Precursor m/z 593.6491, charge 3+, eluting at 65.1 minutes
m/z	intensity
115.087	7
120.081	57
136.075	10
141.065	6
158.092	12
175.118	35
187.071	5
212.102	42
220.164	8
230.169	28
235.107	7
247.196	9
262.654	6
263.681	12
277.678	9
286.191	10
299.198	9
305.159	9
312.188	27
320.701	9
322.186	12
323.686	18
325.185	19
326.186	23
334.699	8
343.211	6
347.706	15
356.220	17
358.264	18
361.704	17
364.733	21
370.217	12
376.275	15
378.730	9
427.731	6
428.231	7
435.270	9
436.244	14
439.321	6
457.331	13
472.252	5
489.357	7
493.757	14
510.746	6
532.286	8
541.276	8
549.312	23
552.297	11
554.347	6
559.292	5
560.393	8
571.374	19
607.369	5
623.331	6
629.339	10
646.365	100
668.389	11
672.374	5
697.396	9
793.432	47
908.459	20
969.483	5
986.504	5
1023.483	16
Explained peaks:
mz,ion
646.37,y5
120.08,Imm-F
793.43,y6
212.10,internal-PN
175.12,y1
230.17,tag ion
549.31,y4
908.46,y7
571.37,b3
325.19,internal-PNL
358.26,b1
323.69,y5++
1023.48,y8
493.76,b7++
436.24,b6++
457.33,b2
370.22,b5-NH3++
322.19,y2
158.09,y1-NH3
668.39,b4-NH3
629.34,y5-NH3
286.19,b3++
378.73,b5++
305.16,y2-NH3
277.68,b3-NH3++
435.27,y3
220.16,b2-H2O++
334.70,b4-NH3++
532.29,y4-NH3
427.73,b6-NH3++
439.32,b2-H2O
343.21,b4++
554.35,b3-NH3
986.50,b7
187.07,internal-AD
969.48,b7-NH3
472.25,internal-FPNL
Likeliest peptide: (+229.16)-KVNNADDFPNLFR (prob. 0.99)
PTMs: a TMT 6/10/11-plex tag on the N-terminus | Chemical formula: C77[13C]4H124N21[15N]O23 | Explained intensity: 69% | Bond coverage: 12 of 12 | Measured neutral mass: 1777.925 Da

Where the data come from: The biological source of the sample is Mus musculus. The sample: material: CD4+ T cell blasts; extract: streptavidin affinity purification; mixed: p110δ-AviTag vs control pull-down, unstimulated vs TCR-stimulated. Cleavage enzyme: trypsin. Fragment spectra were generated by HCD and measured on Q Exactive Plus.